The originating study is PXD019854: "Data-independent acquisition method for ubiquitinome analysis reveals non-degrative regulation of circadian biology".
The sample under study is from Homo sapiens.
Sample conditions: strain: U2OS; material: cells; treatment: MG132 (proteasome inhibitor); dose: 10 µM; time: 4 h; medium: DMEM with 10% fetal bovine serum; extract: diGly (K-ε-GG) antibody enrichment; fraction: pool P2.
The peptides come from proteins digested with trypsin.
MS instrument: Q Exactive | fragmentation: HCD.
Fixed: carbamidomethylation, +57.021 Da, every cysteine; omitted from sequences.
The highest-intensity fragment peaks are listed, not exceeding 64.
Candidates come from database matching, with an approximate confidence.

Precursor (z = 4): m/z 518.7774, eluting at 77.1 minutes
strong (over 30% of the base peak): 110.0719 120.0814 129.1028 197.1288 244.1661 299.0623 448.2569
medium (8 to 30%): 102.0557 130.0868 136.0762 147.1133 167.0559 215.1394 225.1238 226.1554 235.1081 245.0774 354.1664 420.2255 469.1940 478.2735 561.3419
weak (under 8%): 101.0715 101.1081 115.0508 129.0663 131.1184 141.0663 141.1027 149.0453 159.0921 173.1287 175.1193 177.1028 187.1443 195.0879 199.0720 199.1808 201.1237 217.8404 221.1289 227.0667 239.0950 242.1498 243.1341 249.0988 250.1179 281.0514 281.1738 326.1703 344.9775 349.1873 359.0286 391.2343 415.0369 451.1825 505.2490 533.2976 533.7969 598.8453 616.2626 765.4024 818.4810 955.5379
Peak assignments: 147.1133 (y1 +K); 244.1661 (y2 +P); 391.2343 (y3 +F); 448.2569 (y4 +G); 561.3419 (y5 +L); 281.1738 (y5++); 818.4810 (y8 +GSI); 955.5379 (y9 +H); 478.2735 (y9++); 598.8453 (y11++ +LQ); 243.1341 (b2 +EL); 129.1028 (y1-H2O); 130.0868 (y1-NH3); 226.1554 (y2-H2O); 533.2976 (y10-H2O++); 225.1238 (b2-H2O); 354.1664 (b3-H2O); 469.1940 (b4-H2O); 616.2626 (b5-H2O); 102.0557 (a1); 215.1394 (a2); 173.1287 (internal SI-CO); 195.0879 (internal HG); 201.1237 (internal SI); 227.0667 (internal ED-H2O); 242.1498 (internal LQ); 245.0774 (internal ED); 101.0715 (Q immonium); 101.1081 (K immonium); 110.0719 (H immonium); 120.0814 (F immonium); 533.7969 (y10-H2O++ 13C)
Best candidate: ELEDFK[GG]LQHGSILGFPK (secure, 99%)
Elemental formula: C95H146N24O28; Theoretical neutral mass: 2071.0738 Da; Observed mass: 2071.080 Da; Order taken from the database: E1-L2, E3-K6, L7-Q8, G10-I12